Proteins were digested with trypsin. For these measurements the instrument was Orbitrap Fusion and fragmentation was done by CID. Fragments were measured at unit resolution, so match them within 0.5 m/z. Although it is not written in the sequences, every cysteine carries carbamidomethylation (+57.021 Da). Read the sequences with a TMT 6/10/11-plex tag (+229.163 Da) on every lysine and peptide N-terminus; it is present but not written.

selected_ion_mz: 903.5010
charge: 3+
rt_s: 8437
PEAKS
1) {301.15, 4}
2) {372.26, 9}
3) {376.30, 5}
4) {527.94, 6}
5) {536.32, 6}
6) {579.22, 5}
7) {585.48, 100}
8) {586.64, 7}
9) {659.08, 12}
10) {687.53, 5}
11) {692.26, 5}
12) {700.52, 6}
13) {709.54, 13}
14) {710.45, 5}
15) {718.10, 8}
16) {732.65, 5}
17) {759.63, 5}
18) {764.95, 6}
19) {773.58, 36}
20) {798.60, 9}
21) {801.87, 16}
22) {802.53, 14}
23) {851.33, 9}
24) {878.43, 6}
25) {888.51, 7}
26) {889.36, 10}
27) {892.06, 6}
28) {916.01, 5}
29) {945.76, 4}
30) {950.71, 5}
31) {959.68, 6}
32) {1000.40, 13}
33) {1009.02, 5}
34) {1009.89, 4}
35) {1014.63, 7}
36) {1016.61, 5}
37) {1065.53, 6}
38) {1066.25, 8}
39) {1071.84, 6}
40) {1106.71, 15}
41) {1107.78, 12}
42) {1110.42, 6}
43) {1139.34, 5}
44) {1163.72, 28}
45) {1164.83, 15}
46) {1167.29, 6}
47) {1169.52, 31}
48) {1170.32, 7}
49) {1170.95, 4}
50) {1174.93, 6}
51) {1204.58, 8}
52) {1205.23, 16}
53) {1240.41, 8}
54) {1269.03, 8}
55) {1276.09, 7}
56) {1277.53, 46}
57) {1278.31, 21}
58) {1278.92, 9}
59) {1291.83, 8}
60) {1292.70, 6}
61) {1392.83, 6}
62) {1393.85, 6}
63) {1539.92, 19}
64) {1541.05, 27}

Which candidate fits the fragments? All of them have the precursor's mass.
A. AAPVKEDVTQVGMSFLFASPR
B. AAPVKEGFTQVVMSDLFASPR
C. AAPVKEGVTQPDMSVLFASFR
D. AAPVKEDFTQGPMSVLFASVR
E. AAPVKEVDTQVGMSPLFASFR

The peptide is AAPVKEDFTQGPMSVLFASVR (D). In terms of matched b and y ions, the counts are 12 for A, 8 for B, 7 for C, 26 for D and 8 for E.

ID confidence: confident, 99%
Fragment annotation:
m/z 585.48: b7++
m/z 773.58: b10++
m/z 1169.52: y19++
m/z 1163.72: y11
m/z 1539.92: y14
m/z 801.87: b11++
m/z 1164.83: y11 M+1
m/z 1106.71: y10
m/z 1000.40: b15-H2O++
m/z 709.54: b9++
m/z 659.08: b8++
m/z 1107.78: y10 M+1
m/z 372.26: b2
m/z 1291.83: y12
m/z 1392.83: y13
m/z 1393.85: y13 M+1
m/z 959.68: b14++
m/z 527.94: b6++
m/z 1174.93: b18++
m/z 1292.70: y12 M+1
m/z 950.71: b14-H2O++
m/z 1139.34: b17++
m/z 1009.02: b15++
m/z 916.01: b13++
m/z 301.15: b1